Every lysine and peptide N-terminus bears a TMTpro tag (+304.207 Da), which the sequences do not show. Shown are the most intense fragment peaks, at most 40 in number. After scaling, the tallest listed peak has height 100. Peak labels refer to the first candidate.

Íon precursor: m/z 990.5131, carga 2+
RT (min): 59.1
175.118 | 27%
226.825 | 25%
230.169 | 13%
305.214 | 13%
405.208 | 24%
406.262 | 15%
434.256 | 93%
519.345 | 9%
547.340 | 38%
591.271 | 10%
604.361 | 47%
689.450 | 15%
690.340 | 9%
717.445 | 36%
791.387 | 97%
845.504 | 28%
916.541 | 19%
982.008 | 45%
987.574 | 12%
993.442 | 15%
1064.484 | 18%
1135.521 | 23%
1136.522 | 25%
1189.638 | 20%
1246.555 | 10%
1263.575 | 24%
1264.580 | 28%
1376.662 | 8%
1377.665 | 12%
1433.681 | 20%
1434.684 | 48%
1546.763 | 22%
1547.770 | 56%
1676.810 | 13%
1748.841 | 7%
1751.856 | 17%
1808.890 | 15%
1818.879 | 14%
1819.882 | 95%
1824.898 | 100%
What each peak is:
* 175.118 = y1
* 305.214 = whole tag
* 405.208 = y3
* 406.262 = a1
* 434.256 = b1
* 519.345 = a2
* 547.340 = b2
* 591.271 = y5
* 604.361 = b3
* 689.450 = a4
* 690.340 = y6
* 717.445 = b4
* 791.387 = y7
* 845.504 = b5
* 916.541 = b6
* 987.574 = b7
* 993.442 = y9
* 1064.484 = y10
* 1135.521 = y11
* 1136.522 = y11 M+1
* 1189.638 = b9
* 1246.555 = y12-17
* 1263.575 = y12
* 1264.580 = y12 M+1
* 1376.662 = y13
* 1377.665 = y13 M+1
* 1433.681 = y14
* 1546.763 = y15
Matches:
* ELGIQAASDTVGETER	secure
Modified residues: only the fixed ones | Molecular formula: C76[13C]7H139N21[15N]2O32 | Calculated mass: 1979.0132 Da | Observed mass: 1979.012 Da | Order taken from the database: S8-D9, G12-E13, T14-E15

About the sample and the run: Taxon: Bdellovibrio bacteriovorus HD100. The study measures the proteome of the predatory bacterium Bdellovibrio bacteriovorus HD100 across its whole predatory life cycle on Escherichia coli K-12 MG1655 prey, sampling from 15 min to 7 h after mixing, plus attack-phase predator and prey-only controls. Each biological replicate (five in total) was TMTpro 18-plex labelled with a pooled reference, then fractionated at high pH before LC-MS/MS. Experimental condition: strain: HD100 and K-12 MG1655; material: cell pellet; genotype: wild type; medium: Ca/HEPES buffer. The digesting enzyme was trypsin. Data acquired on Orbitrap Fusion Lumos.